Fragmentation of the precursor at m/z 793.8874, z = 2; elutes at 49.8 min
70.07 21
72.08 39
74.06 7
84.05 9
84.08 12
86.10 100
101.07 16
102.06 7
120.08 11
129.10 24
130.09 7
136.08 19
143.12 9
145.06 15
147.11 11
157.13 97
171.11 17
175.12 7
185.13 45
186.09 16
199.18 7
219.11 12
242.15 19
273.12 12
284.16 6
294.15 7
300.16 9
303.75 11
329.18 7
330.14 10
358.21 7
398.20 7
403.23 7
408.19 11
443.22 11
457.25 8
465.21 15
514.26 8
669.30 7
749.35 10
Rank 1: AIGSGQLFGSGFGNM[Oxidation]K
Match probability: 99%
Formula: C69H107N19O22S
Mass error: +2.8 ppm
Matched intensity: 73%
Cleavages seen: 9 of 15
Protein's organism: Fructobacillus tropaeoli
Observed mass: 1585.760 Da
Peaks accounted for: y1 at 147.11 | y2 at 294.15 | y3 at 408.19 | y4 at 465.21 | y6 at 669.30 | b2 at 185.13 | b3 at 242.15 | b4 at 329.18 | b6 at 514.26 | y1-H2O at 129.10 | y1-NH3 at 130.09 | y15-H2O²⁺ at 749.35 | a2 at 157.13 | internal IG-CO at 143.12 | internal GS at 145.06 | internal IG at 171.11 | internal GQ at 186.09 | internal SGQ at 273.12 | internal GSGQ at 330.14 | immonium Q-NH3 at 84.05 | immonium K-NH3 at 84.08 | immonium L/I at 86.10 | immonium Q at 101.07 | immonium F at 120.08

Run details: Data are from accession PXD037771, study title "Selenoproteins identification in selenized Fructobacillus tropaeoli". Species: Fructobacillus tropaeoli. Conditions of this sample: strain: CRL 2034; material: cell-free extract; medium: MRSf; time: 24 h growth; extract: size-exclusion chromatography selenium peak fraction, trypsin digest. The digesting enzyme was trypsin. Instrument: Q Exactive HF; fragmentation: HCD.